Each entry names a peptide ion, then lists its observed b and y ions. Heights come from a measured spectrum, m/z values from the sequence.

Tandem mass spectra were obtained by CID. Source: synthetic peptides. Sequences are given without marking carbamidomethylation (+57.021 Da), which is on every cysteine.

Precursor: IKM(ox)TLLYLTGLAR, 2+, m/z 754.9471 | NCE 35
906.541; 100% (y8) / 793.457; 84% (y7) / 1267.708; 48% (y11) / 716.438; 43% (b6) / 630.393; 42% (y6) /
698.405; 40% (y12++) / 1120.672; 37% (y10) / 603.353; 37% (b5) / 517.309; 36% (y5) / 416.262; 26% (y4) /
879.501; 20% (b7) / 1019.625; 18% (y9) / 992.585; 18% (b8) / 1093.633; 15% (b9) / 242.186; 10% (b2) /
389.222; 9% (b3) / 490.269; 9% (b4) / 1334.775; 7% (b12) / 634.358; 6% (y11++) / 1263.738; 5% (b11) /
632.373; 4% (b11++) / 359.240; 4% (y3) / 1150.654; 3% (b10) / 246.156; 2% (y2) / 510.316; 2% (y9++) /
397.232; 2% (y7++) / 547.320; 1% (b9++) / 453.774; 1% (y8++) / 440.254; 1% (b7++) / 560.840; 1% (y10++) /
315.700; 1% (y6++)

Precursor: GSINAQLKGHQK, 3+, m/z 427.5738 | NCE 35
512.288; 100% (y9++) / 568.830; 89% (y10++) / 455.267; 21% (y8++) / 503.775; 13% (b10++) / 145.061; 7% (b2) /
406.735; 6% (b8++) / 419.748; 6% (y7++) / 567.804; 5% (b11++) / 412.230; 4% (y3) / 372.188; 3% (b4) /
299.177; 3% (y5++) / 469.252; 3% (y4) / 355.719; 2% (y6++) / 258.145; 2% (b3) / 275.171; 2% (y2) /
612.346; 1% (y11++) / 235.130; 1% (y4++) / 684.367; 1% (b7) / 443.225; 1% (b5) / 597.347; 1% (y5) /
147.113; 1% (y1) / 435.246; 1% (b9++) / 710.431; 1% (y6) / 138.089; 1% (y2++) / 1006.543; 1% (b10) /
869.484; 1% (b9) / 838.489; 1% (y7)

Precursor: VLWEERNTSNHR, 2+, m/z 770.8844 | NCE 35
1366.650; 100% (b11) / 507.247; 70% (y8++) / 442.726; 53% (y7++) / 728.343; 42% (y6) / 1229.591; 30% (b10) /
683.829; 22% (b11++) / 614.300; 17% (y5) / 813.425; 16% (b6) / 513.253; 14% (y4) / 664.808; 13% (y10++) /
721.350; 11% (y11++) / 927.468; 9% (b7) / 528.282; 9% (b4) / 312.178; 8% (y2) / 1115.548; 7% (b9) /
426.221; 7% (y3) / 1028.516; 6% (b8) / 657.324; 6% (b5) / 615.299; 5% (b10++) / 884.445; 5% (y7) /
571.768; 4% (y9++) / 399.239; 4% (b3) / 514.762; 3% (b8++) / 558.278; 2% (b9++) / 1013.487; 2% (y8) /
1142.530; 1% (y9) / 407.216; 1% (b6++) / 364.675; 1% (y6++) / 464.238; 1% (b7++) / 1328.609; 1% (y10)

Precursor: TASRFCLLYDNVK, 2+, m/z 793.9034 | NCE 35
1227.583; 100% (b10) / 949.492; 98% (b8) / 1112.556; 57% (b9) / 720.851; 45% (b12++) / 1440.694; 44% (b12) /
638.314; 40% (y5) / 836.408; 36% (b7) / 1341.626; 34% (b11) / 360.224; 32% (y3) / 475.250; 25% (b8++) /
475.251; 25% (y4) / 671.316; 19% (b11++) / 751.398; 19% (y6) / 723.324; 16% (b6) / 707.861; 11% (y11++) /
614.295; 11% (b10++) / 1171.582; 9% (y9) / 864.483; 8% (y7) / 416.225; 8% (b4) / 1024.513; 7% (y8) /
563.294; 7% (b5) / 664.345; 6% (y10++) / 556.781; 6% (b9++) / 246.181; 3% (y2) / 743.380; 3% (y12++) /
1414.715; 2% (y11) / 586.294; 2% (y9++) / 418.708; 2% (b7++) / 376.203; 1% (y6++) / 1327.683; 1% (y10) /
362.166; 1% (b6++) / 260.124; 1% (b3)

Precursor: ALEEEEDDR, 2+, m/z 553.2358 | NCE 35
921.343; 100% (y7) / 792.301; 85% (y6) / 534.215; 79% (y4) / 663.258; 65% (y5) / 461.175; 60% (y7++) /
405.173; 44% (y3) / 517.717; 43% (y8++) / 443.214; 42% (b4) / 185.128; 34% (b2) / 572.256; 30% (b5) /
931.353; 24% (b8) / 290.146; 21% (y2) / 701.299; 20% (b6) / 314.171; 20% (b3) / 816.326; 14% (b7) /
175.119; 14% (y1) / 332.133; 8% (y5++) / 267.611; 3% (y4++)